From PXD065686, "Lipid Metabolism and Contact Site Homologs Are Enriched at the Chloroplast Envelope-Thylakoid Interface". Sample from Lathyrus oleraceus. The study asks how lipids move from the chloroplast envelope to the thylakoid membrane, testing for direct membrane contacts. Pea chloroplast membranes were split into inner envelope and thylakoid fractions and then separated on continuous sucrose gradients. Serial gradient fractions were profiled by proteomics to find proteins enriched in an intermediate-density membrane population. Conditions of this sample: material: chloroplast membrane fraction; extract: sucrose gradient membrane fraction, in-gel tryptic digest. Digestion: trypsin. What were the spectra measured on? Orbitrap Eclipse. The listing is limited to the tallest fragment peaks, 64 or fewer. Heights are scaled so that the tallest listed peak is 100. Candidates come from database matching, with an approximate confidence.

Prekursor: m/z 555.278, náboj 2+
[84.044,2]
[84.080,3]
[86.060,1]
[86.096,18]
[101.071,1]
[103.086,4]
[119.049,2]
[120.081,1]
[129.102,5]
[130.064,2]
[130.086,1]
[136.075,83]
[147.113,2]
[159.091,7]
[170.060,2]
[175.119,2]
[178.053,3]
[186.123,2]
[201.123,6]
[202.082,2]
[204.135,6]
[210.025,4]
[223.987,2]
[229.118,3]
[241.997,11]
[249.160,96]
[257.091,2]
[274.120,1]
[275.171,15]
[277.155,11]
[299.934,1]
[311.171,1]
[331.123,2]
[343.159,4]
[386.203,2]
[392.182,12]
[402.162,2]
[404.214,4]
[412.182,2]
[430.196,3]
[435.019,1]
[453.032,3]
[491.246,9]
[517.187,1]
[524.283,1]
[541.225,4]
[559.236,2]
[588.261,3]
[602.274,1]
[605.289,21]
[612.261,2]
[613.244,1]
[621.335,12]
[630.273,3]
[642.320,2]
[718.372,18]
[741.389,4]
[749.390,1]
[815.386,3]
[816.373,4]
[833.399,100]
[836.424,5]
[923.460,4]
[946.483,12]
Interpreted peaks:
  147.113 y1
  204.135 y2
  275.171 y3
  404.214 y4
  491.246 y5
  605.289 y6
  718.372 y7
  833.399 y8
  946.483 y9
  277.155 b2
  392.182 b3
  129.102 y1-H2O
  130.086 y1-NH3
  186.123 y2-H2O
  386.203 y4-H2O
  588.261 y6-NH3
  815.386 y8-H2O
  816.373 y8-NH3
  249.160 a2
  201.123 internal ID-CO
  202.082 internal NS
  229.118 internal ID
  331.123 internal NSE
  343.159 internal DIN
  402.162 internal NSEA
  430.196 internal DINS
  84.044 E-H2O immonium
  84.080 K-NH3 immonium
  86.096 L/I immonium
  136.075 Y immonium
Candidate peptides: {"YIDINSEAGK": 0.99}
PTMs: none; Molecular formula: C48H76N12O18; Intensity explained: 82%; Bond coverage: 9 of 9; Species: Pisum sativum; Measured neutral mass: 1108.541 Da